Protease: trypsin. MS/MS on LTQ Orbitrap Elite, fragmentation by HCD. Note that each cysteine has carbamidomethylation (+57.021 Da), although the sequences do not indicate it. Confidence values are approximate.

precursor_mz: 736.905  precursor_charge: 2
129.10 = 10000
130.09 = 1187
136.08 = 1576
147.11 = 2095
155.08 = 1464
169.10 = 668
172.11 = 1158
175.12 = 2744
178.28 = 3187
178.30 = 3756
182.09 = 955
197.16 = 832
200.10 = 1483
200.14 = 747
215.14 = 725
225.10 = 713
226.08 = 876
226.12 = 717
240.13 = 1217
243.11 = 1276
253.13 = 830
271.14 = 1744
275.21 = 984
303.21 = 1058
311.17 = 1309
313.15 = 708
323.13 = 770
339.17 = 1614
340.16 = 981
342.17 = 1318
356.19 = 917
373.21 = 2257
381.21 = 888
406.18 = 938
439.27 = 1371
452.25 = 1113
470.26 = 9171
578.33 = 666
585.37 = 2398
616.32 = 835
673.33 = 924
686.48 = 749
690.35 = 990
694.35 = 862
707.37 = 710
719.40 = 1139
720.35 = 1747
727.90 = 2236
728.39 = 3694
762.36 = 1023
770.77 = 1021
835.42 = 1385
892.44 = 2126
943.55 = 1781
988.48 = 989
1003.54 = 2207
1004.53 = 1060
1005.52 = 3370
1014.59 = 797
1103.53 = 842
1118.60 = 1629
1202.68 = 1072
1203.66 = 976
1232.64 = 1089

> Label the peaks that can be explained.
147.11 -> y1 +K, 373.21 -> y3 +PE, 470.26 -> y4 +P, 1103.53 -> y9, 616.32 -> y10^2+ +K, 381.21 -> b6^2+, 1003.54 -> b8 +LE, 129.10 -> y1-H2O, 130.09 -> y1-NH3, 452.25 -> y4-H2O, 727.90 -> prec-H2O^2+, 728.39 -> prec-NH3^2+

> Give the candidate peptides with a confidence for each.
KIKDEFLEPPEK
Certainty: near certain

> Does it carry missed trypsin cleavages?
Missed cleavage count: 2; located after K1 and K3.